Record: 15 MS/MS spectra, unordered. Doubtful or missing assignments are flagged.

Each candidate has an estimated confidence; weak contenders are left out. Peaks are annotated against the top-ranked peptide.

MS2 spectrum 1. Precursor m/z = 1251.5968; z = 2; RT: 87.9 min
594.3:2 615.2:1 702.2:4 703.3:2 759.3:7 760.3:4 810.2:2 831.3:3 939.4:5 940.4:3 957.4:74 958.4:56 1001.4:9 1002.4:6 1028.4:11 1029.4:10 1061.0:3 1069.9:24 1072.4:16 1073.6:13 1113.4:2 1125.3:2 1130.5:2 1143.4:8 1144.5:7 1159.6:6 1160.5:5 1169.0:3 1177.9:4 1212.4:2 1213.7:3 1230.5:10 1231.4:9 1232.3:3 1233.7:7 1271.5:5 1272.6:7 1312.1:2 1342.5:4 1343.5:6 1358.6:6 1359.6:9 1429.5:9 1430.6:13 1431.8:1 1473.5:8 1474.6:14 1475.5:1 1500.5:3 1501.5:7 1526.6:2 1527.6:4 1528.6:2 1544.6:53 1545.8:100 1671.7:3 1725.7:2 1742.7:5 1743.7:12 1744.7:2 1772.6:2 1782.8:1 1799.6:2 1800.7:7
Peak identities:
| m/z | ion |
|---|---|
| 759.3 | y7 |
| 957.4 | y9 |
| 1028.4 | y10 |
| 1143.4 | y11 |
| 1271.5 | y12 |
| 1342.5 | y13 |
| 1429.5 | y14 |
| 1500.5 | y15 |
| 615.2 | b4 |
| 831.3 | b6 |
| 1001.4 | b8 |
| 1072.4 | b9 |
| 1159.6 | b10 |
| 1230.5 | b11 |
| 1358.6 | b12 |
| 1473.5 | b13 |
| 1544.6 | b14 |
| 1742.7 | b16 |
| 939.4 | y9-H2O |
| 1125.3 | y11-H2O |
| 1212.4 | b11-H2O |
| 1526.6 | b14-H2O |
| 1527.6 | b14-NH3 |
| 1725.7 | b16-NH3 |
| 1782.8 | b17-NH3 |
| 760.3 | y7 iso1 |
| 940.4 | y9-H2O iso1 |
| 958.4 | y9 iso1 |
| 1002.4 | b8 iso1 |
| 1073.6 | b9 iso1 |
| 1144.5 | y11 iso1 |
| 1160.5 | b10 iso1 |
| 1231.4 | b11 iso1 |
| 1528.6 | b14-NH3 iso1 |
Likeliest peptide: [TMT6plex]-EAANDTGLASAQDAPTGPQLSEE selected as M+1 [60%]; or [TMT6plex]-EAANDTGLASAQ[Deamidated]DAPTGPQLSEE [35%]
Protein's organism: Mus musculus

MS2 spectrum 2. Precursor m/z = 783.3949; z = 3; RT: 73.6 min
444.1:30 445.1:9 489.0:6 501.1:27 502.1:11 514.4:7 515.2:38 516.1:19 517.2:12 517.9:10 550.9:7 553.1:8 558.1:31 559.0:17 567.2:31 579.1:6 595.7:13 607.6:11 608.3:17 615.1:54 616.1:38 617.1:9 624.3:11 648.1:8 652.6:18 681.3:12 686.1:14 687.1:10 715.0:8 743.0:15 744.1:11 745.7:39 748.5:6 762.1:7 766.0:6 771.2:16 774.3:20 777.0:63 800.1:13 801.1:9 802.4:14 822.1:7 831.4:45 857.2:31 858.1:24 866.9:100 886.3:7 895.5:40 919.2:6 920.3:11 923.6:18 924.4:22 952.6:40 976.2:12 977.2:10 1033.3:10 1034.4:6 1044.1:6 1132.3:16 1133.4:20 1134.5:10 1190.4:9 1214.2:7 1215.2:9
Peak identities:
| m/z | ion |
|---|---|
| 444.1 | y4 |
| 501.1 | y5 |
| 558.1 | y6 |
| 615.1 | y7 |
| 800.1 | y10 |
| 857.2 | y11 |
| 550.9 | y14++ |
| 579.1 | y15++ |
| 607.6 | y16++ |
| 771.2 | y20++ |
| 515.2 | b3 |
| 745.7 | b15++ |
| 774.3 | b16++ |
| 802.4 | b17++ |
| 831.4 | b18++ |
| 866.9 | b19++ |
| 923.6 | b21++ |
| 648.1 | y17-H2O++ |
| 681.3 | a5 or b14++ |
| 686.1 | y8 or y18++ |
| 777.0 | parent-H2O+++ |
| 445.1 | y4 iso1 |
| 502.1 | y5 iso1 |
Likeliest peptide: [TMT6plex]-VGEPPPLGGVGGGGEGGGAGGGPGDR selected as M+2 [99%]
Protein's organism: Mus musculus

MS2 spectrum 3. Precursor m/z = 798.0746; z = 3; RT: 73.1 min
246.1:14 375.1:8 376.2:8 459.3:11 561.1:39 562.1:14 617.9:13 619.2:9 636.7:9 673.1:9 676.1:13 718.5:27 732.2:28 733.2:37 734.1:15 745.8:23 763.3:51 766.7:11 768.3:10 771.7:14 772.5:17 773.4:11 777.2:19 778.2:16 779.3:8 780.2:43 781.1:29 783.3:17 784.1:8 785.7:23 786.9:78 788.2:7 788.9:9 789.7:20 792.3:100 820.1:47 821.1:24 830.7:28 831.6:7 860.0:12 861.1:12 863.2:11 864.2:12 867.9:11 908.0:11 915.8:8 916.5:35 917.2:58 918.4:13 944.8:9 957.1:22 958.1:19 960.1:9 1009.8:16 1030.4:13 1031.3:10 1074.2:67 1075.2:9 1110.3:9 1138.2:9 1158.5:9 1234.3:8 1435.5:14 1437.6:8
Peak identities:
| m/z | ion |
|---|---|
| 246.1 | y2 |
| 375.1 | y3 |
| 561.1 | y5 |
| 676.1 | y6 |
| 733.2 | y7 |
| 820.1 | y8 |
| 957.1 | y9 |
| 1234.3 | y11 |
| 617.9 | y11++ |
| 766.7 | y14++ |
| 732.2 | b4 |
| 917.2 | b6 |
| 1030.4 | b7 |
| 1158.5 | b8 |
| 636.7 | b9++ |
| 1435.5 | b10 |
| 718.5 | b10++ |
| 786.9 | b11++ |
| 916.5 | b14++ |
| 944.8 | b15++ |
| 1009.8 | b16++ |
| 1074.2 | b17++ |
| 830.7 | y15++ or b12++ |
| 562.1 | y5 iso1 |
| 734.1 | y7 iso1 |
| 821.1 | y8 iso1 |
| 1031.3 | b7 iso1 |
Likeliest peptide: [TMT6plex]-LYLLQGIQNYHSGN[Deamidated]GEEAR [98%]
Protein's organism: Mus musculus

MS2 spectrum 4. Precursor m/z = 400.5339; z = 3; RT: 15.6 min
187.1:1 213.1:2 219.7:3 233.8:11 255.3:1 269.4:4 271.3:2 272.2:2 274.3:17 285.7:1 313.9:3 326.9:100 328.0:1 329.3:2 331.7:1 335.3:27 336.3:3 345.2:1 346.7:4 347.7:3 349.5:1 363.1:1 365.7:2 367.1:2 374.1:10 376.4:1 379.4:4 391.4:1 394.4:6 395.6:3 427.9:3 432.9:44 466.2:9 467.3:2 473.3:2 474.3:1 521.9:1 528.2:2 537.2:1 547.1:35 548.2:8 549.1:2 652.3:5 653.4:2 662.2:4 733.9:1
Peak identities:
| m/z | ion |
|---|---|
| 335.3 | y2 |
| 547.1 | y4 |
| 274.3 | y4++ |
| 662.2 | y5 |
| 329.3 | b1 |
| 466.2 | b2 |
| 233.8 | b2++ |
| 269.4 | b3++ |
| 652.3 | b4 |
| 326.9 | b4++ |
| 432.9 | b6++ |
| 467.3 | b2 iso1 |
| 548.2 | y4 iso1 |
| 653.4 | b4 iso1 |
Likeliest peptide: [TMT6plex]-VHADPDC[Carbamidomethyl]R selected as M+1 [98%]
Protein's organism: Mus musculus

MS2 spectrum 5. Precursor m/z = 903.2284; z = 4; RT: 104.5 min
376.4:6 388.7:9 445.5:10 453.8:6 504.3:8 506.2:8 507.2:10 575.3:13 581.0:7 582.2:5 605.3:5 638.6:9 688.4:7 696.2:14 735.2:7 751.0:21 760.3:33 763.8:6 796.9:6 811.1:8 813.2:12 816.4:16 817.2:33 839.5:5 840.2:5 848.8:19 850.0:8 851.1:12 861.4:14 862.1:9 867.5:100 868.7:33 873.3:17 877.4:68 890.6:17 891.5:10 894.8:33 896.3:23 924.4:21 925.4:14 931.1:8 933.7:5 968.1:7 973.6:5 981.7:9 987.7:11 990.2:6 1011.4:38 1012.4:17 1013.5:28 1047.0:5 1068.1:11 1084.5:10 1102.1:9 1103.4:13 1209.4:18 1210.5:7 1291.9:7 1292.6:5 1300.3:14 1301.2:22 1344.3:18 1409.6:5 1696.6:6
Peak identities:
| m/z | ion |
|---|---|
| 376.4 | y1 |
| 388.7 | y4++ |
| 445.5 | y5++ |
| 1103.4 | y7 |
| 581.0 | y8++ |
| 638.6 | y9++ |
| 760.3 | y11++ |
| 816.4 | y12++ |
| 987.7 | y15++ |
| 796.9 | y19+++ |
| 1300.3 | y21++ |
| 582.2 | b4 |
| 811.1 | b6 |
| 924.4 | b7 |
| 1011.4 | b8 |
| 506.2 | b8++ |
| 990.2 | b17++ |
| 896.3 | y22+++ or a7 |
| 925.4 | b7 iso1 |
| 1012.4 | b8 iso1 |
Likeliest peptide: [TMT6plex]-PGPTQTLSPNGENNNDIIQDN[Deamidated]GTIIPFRK[TMT6plex] [90%]
Protein's organism: Mus musculus

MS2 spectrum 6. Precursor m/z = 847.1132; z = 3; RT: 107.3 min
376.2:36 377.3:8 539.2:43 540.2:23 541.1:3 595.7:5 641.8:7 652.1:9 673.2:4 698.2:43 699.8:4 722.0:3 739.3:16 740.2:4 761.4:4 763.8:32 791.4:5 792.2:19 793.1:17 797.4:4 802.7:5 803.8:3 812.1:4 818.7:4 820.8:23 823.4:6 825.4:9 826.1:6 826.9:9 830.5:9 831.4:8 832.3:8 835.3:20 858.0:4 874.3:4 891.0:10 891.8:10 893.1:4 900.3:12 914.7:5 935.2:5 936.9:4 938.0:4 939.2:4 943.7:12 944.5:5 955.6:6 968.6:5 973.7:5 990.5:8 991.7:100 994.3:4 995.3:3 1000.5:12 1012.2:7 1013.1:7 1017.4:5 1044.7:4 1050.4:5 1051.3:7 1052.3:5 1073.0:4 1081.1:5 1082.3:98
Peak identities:
| m/z | ion |
|---|---|
| 376.2 | y1 |
| 539.2 | y2 |
| 652.1 | y3 |
| 739.3 | y4 |
| 825.4 | b5 |
| 1051.3 | b7 |
| 698.2 | b10++ |
| 763.8 | b11++ |
| 900.3 | b14++ |
| 943.7 | b15++ |
| 1000.5 | b16++ |
| 1082.3 | b17++ |
| 826.9 | b13-H2O++ |
| 991.7 | b16-H2O++ |
| 377.3 | y1 iso1 |
| 740.2 | y4 iso1 |
| 1052.3 | b7 iso1 |
Likeliest peptide: [TMT6plex]-YN[Deamidated]SMVLIC[Carbamidomethyl]ALMGSESLYK[TMT6plex] selected as M+1 [65%]; or [TMT6plex]-YNSMVLIC[Carbamidomethyl]ALMGSESLYK[TMT6plex] selected as M+2 [20%]
Protein's organism: Mus musculus

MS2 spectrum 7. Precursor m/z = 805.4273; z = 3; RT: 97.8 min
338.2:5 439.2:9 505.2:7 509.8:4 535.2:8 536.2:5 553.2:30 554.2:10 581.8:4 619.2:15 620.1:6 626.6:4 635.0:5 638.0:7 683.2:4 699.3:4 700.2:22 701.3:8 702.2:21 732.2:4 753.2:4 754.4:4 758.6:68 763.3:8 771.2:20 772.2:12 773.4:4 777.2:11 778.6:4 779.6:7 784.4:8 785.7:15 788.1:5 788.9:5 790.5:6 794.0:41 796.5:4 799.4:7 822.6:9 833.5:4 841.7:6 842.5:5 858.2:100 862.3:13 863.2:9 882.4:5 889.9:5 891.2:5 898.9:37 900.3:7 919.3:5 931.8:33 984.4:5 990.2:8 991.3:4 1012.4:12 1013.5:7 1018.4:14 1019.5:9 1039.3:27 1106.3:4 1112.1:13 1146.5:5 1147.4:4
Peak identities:
| m/z | ion |
|---|---|
| 439.2 | y3 |
| 553.2 | y4 |
| 700.2 | y5 |
| 771.2 | y6 |
| 1012.4 | y8 |
| 777.2 | y13++ |
| 763.3 | b5 |
| 862.3 | b6 |
| 919.3 | b7 |
| 1018.4 | b8 |
| 1146.5 | b9 |
| 702.2 | b11++ |
| 758.6 | b12++ |
| 822.6 | b13++ |
| 858.2 | b14++ |
| 931.8 | b15++ |
| 1039.3 | b17++ |
| 683.2 | y5-NH3 |
| 753.2 | y6-H2O |
| 554.2 | y4 iso1 |
| 701.3 | y5 iso1 |
| 772.2 | y6 iso1 |
| 863.2 | b6 iso1 |
| 1013.5 | y8 iso1 |
| 1147.4 | b9 iso1 |
Likeliest peptide: [TMT6plex]-FAN[Deamidated]SLVGVQQQLQAFNTYR [90%]
Protein's organism: Mus musculus

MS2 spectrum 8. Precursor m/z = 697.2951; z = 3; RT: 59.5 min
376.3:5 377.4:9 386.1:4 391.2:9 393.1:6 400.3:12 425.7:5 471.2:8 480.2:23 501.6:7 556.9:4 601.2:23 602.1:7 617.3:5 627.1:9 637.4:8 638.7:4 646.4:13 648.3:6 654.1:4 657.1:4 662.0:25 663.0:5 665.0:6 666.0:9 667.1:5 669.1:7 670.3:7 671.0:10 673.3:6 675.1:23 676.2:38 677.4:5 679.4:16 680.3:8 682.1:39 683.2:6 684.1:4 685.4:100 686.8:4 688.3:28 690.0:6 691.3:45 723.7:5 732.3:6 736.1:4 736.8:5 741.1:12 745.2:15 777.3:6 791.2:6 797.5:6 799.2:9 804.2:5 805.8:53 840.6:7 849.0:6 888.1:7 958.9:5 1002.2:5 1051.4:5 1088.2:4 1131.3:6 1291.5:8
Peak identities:
| m/z | ion |
|---|---|
| 393.1 | y2 |
| 480.2 | y3 |
| 627.1 | y4 |
| 741.1 | y5 |
| 1002.2 | y7 |
| 501.6 | y7++ |
| 1131.3 | y8 |
| 1291.5 | y9 |
| 646.4 | y9++ |
| 745.2 | y11++ |
| 601.2 | b3 |
| 799.2 | b5 |
| 400.3 | b5++ |
| 675.1 | b9++ |
| 732.3 | b10++ |
| 805.8 | b11++ |
| 691.3 | parent-H2O+++ |
| 602.1 | b3 iso1 |
Likeliest peptide: [TMT6plex]-C[Carbamidomethyl]PNPTC[Carbamidomethyl]ENM[Oxidation]NFSW[Dioxidation]R [90%]

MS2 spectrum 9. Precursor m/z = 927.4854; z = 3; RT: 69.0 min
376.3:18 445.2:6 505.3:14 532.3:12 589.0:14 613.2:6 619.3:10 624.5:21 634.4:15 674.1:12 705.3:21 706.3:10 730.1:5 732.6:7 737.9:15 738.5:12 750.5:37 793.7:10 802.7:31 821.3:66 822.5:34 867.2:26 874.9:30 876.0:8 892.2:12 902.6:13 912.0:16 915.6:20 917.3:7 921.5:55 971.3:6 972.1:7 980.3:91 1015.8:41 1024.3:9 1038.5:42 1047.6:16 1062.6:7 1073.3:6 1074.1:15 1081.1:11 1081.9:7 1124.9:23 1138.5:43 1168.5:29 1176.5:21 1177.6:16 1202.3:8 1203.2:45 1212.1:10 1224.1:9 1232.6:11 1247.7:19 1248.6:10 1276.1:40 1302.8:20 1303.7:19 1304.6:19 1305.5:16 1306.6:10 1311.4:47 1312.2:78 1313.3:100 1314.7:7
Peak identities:
| m/z | ion |
|---|---|
| 376.3 | y1 |
| 505.3 | y2 |
| 634.4 | y3 |
| 705.3 | y4 |
| 1062.6 | y5 |
| 1247.7 | y7 |
| 624.5 | y7++ |
| 674.1 | y8++ |
| 737.9 | y9++ |
| 867.2 | y11++ |
| 980.3 | y13++ |
| 1015.8 | y14++ |
| 1081.1 | y15++ |
| 1124.9 | y16++ |
| 1168.5 | y17++ |
| 1232.6 | y18++ |
| 445.2 | b2 |
| 532.3 | b3 |
| 619.3 | b4 |
| 821.3 | b6 |
| 1047.6 | b8 |
| 1038.5 | b15++ |
| 1073.3 | b16++ |
| 1138.5 | b17++ |
| 589.0 | b9++ or y6++ |
| 750.5 | b5 or y16+++ |
| 802.7 | y10++ or b13++ |
| 1176.5 | y6 or b9 |
| 706.3 | y4 iso1 |
| 1248.6 | y7 iso1 |
Likeliest peptide: [TMT6plex]-SQSSMAPEEEQVANK[TMT6plex]AEEK[TMT6plex] selected as M+1 [70%]; or [TMT6plex]-SQSSMAPEEEQVAN[Deamidated]K[TMT6plex]AEEK[TMT6plex] [15%]; or [TMT6plex]-SQSSMAPEEEQ[Deamidated]VANK[TMT6plex]AEEK[TMT6plex] [10%]
Protein's organism: Mus musculus

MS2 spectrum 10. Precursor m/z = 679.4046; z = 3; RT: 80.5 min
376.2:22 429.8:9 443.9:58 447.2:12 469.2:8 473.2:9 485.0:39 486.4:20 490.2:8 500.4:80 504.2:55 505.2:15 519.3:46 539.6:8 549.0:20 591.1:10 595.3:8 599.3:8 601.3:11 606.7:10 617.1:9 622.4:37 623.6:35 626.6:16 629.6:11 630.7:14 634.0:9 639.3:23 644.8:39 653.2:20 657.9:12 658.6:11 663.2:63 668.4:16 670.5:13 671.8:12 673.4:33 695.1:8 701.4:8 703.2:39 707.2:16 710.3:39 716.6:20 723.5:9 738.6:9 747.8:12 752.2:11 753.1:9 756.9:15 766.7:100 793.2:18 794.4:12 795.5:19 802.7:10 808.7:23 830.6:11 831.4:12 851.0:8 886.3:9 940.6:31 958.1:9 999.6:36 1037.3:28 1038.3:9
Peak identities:
| m/z | ion |
|---|---|
| 376.2 | y1 |
| 490.2 | y2 |
| 940.6 | y6 |
| 1037.3 | y7 |
| 519.3 | y7++ |
| 443.9 | b4++ |
| 999.6 | b5 |
| 500.4 | b5++ |
| 549.0 | b6++ |
| 622.4 | b7++ |
| 723.5 | b9++ |
| 473.2 | y2-NH3 |
| 668.4 | b2-H2O |
| 673.4 | parent-H2O+++ |
| 1038.3 | y7 iso1 |
Likeliest peptide: [TMT6plex]-K[TMT6plex]VAEIPFN[Deamidated]STNK[TMT6plex] [95%]

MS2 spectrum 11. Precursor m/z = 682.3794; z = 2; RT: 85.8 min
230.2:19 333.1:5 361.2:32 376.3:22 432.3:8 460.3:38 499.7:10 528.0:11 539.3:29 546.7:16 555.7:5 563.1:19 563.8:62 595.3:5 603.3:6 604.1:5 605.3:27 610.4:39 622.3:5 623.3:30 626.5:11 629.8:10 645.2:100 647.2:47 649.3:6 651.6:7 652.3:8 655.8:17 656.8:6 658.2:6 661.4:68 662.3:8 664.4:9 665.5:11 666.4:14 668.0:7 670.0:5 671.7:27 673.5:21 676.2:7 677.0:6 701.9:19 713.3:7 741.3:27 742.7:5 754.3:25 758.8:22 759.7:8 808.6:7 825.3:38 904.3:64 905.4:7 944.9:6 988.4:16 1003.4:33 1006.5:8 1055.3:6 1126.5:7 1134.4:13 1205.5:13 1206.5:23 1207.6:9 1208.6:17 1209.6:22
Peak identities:
| m/z | ion |
|---|---|
| 376.3 | y1 |
| 539.3 | y2 |
| 610.4 | y3 |
| 741.3 | y4 |
| 904.3 | y5 |
| 1003.4 | y6 |
| 361.2 | b1 |
| 460.3 | b2 |
| 623.3 | b3 |
| 754.3 | b4 |
| 825.3 | b5 |
| 988.4 | b6 |
| 605.3 | b3-H2O |
| 333.1 | a1 |
| 432.3 | a2 |
| 595.3 | a3 |
| 673.5 | parent-H2O++ |
| 905.4 | y5 iso1 |
Likeliest peptide: [TMT6plex]-MVYMAYK[TMT6plex] [99%]
Protein's organism: Mus musculus
Peptide ends: one end was not made by the enzyme

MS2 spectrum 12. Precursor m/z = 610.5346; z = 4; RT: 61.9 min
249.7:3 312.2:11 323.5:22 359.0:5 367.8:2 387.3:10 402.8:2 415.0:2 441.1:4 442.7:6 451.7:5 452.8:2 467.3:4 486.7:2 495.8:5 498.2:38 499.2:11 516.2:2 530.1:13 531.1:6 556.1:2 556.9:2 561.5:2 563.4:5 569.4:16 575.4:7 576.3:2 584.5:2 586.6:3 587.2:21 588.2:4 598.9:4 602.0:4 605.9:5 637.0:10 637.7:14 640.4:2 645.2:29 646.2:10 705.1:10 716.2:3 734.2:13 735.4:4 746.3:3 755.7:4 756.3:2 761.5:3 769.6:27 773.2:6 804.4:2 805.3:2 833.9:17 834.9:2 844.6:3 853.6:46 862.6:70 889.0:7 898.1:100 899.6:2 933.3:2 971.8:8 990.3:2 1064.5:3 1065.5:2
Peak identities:
| m/z | ion |
|---|---|
| 312.2 | y2 |
| 441.1 | y3 |
| 498.2 | y4 |
| 645.2 | y5 |
| 773.2 | y7 |
| 451.7 | y8++ |
| 516.2 | y9++ |
| 853.6 | y14++ |
| 569.4 | y14+++ |
| 530.1 | b3 |
| 587.2 | b4 |
| 734.2 | b5 |
| 705.1 | b10++ |
| 769.6 | b11++ |
| 833.9 | b12++ |
| 862.6 | b13++ |
| 898.1 | b14++ |
| 1064.5 | b17++ |
| 387.3 | y7++ or a2 |
| 499.2 | y4 iso1 |
| 588.2 | b4 iso1 |
| 646.2 | y5 iso1 |
| 735.4 | b5 iso1 |
Likeliest peptide: [TMT6plex]-NAN[Deamidated]GFPYREEEEGAFGEHR [85%]; or [TMT6plex]-N[Deamidated]ANGFPYREEEEGAFGEHR [15%]
Protein's organism: Mus musculus

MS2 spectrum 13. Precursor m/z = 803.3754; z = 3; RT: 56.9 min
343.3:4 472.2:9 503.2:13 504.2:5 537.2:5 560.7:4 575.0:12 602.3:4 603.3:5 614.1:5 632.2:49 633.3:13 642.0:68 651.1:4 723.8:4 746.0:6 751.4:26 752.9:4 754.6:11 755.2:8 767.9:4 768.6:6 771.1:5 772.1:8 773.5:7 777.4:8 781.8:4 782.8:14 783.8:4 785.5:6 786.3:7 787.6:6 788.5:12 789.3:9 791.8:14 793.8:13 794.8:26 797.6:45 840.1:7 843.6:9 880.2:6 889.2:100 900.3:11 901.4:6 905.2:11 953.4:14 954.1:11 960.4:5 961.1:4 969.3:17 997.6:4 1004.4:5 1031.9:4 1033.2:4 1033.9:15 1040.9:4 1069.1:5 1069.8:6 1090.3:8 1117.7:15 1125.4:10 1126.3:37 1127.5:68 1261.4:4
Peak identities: no assignments
Likeliest peptide: no confident match

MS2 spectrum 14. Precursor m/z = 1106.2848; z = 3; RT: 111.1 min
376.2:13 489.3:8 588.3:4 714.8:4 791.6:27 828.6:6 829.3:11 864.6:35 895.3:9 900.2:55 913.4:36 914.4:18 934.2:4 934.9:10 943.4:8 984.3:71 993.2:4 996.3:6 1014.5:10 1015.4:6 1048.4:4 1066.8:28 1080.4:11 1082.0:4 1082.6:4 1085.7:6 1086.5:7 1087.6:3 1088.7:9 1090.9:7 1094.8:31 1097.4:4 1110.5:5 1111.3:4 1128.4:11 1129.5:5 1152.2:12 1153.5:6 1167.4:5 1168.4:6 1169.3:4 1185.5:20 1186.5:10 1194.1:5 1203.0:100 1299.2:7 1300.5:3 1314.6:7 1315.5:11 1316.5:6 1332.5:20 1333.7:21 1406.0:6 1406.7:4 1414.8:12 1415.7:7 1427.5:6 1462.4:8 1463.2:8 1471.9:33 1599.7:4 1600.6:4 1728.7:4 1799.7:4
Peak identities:
| m/z | ion |
|---|---|
| 376.2 | y1 |
| 489.3 | y2 |
| 588.3 | y3 |
| 913.4 | y6 |
| 1014.5 | y7 |
| 1128.4 | y8 |
| 1185.5 | y9 |
| 1332.5 | y10 |
| 895.3 | b6 |
| 996.3 | b7 |
| 1427.5 | b12 |
| 1599.7 | b14 |
| 829.3 | b15++ |
| 864.6 | b16++ |
| 900.2 | b17++ |
| 943.4 | b18++ |
| 1066.8 | b20++ |
| 1094.8 | b21++ |
| 1203.0 | b23++ |
| 1414.8 | b27++ |
| 1110.5 | y8-H2O |
| 1167.4 | y9-H2O |
| 1168.4 | y9-NH3 |
| 1314.6 | y10-H2O |
| 791.6 | b14-H2O++ or b14-NH3++ |
| 934.9 | b18-NH3++ or b18-H2O++ |
| 1152.2 | b22++ or y22-H2O++ |
| 1315.5 | y10-NH3 or y25-H2O++ |
| 914.4 | y6 iso1 |
| 1015.4 | y7 iso1 |
| 1129.5 | y8 iso1 |
| 1169.3 | y9-NH3 iso1 |
| 1186.5 | y9 iso1 |
| 1333.7 | y10 iso1 |
| 1600.6 | b14 iso1 |
Likeliest peptide: [TMT6plex]-PMNPLITGVFGATAGAASVFGNTPLDVIK[TMT6plex] [90%]
Protein's organism: Mus musculus

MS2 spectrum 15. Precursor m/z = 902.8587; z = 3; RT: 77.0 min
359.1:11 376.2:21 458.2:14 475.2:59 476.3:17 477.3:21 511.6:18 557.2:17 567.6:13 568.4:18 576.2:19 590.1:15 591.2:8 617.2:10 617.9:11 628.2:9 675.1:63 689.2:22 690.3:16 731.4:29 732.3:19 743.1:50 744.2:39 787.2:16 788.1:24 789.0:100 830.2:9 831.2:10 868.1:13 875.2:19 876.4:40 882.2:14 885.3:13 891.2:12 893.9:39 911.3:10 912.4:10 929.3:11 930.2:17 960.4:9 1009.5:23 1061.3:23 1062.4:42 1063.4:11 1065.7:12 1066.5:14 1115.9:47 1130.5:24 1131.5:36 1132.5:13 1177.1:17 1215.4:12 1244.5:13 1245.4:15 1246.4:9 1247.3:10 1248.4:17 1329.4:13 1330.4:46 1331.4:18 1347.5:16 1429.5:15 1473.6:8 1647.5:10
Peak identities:
| m/z | ion |
|---|---|
| 376.2 | y1 |
| 477.3 | y2 |
| 576.2 | y3 |
| 689.2 | y4 |
| 1130.5 | y9 |
| 1244.5 | y10 |
| 911.3 | y15++ |
| 960.4 | y16++ |
| 787.2 | b6 |
| 567.6 | b9++ |
| 617.2 | b10++ |
| 675.1 | b11++ |
| 731.4 | b12++ |
| 1065.7 | b19++ |
Likeliest peptide: [TMT6plex]-VVSNSAPHLVDINPSSGLLVTK[TMT6plex] selected as M+1 [45%]; or [TMT6plex]-VVSN[Deamidated]SAPHLVDINPSSGLLVTK[TMT6plex] [30%]; or [TMT6plex]-VVSNSAPHLVDIN[Deamidated]PSSGLLVTK[TMT6plex] [20%]
Protein's organism: Mus musculus

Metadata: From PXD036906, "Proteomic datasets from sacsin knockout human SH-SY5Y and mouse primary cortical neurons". The material is from Mus musculus. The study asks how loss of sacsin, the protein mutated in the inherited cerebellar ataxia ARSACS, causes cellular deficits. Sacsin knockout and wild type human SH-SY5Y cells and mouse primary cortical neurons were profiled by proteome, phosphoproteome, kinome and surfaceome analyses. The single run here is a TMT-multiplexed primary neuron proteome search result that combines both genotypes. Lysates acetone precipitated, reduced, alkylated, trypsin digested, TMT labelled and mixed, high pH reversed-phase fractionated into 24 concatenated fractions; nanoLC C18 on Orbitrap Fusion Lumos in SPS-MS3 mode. The sample was digested using trypsin. MS2 fragmentation method: CID. Fragment masses are of low resolution, good to about 0.5 m/z.